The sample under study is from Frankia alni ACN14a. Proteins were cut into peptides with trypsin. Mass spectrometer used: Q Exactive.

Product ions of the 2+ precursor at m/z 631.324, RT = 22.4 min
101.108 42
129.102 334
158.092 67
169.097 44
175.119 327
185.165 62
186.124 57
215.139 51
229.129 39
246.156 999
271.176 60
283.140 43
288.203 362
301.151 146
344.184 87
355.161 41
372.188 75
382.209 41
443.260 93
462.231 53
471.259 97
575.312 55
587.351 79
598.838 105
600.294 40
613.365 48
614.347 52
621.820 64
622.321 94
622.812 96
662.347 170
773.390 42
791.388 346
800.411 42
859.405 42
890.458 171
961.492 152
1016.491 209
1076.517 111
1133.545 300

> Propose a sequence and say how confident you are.
KGDAVESITDAR
Confidence: confident, 99%

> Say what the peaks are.
101.108,a1
158.092,y1-NH3
169.097,b2-NH3
175.119,y1
186.124,b2
215.139,internal IT
229.129,y2-NH3
246.156,y2
283.140,b3-H2O
301.151,b3
355.161,b4-NH3
372.188,b4
443.260,a5
462.231,y4
471.259,b5
575.312,y5
600.294,b6
622.321,p-H2O++
622.812,p-NH3++
662.347,y6
791.388,y7
800.411,b8
890.458,y8
961.492,y9
1016.491,b10
1076.517,y10
1133.545,y11

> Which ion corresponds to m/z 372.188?
m/z: 372.188 | Ion: b4 | Description: the first 4 residues (KGDA), charge 1+

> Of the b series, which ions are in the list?
b2, b3, b4, b5, b6, b8 and b10.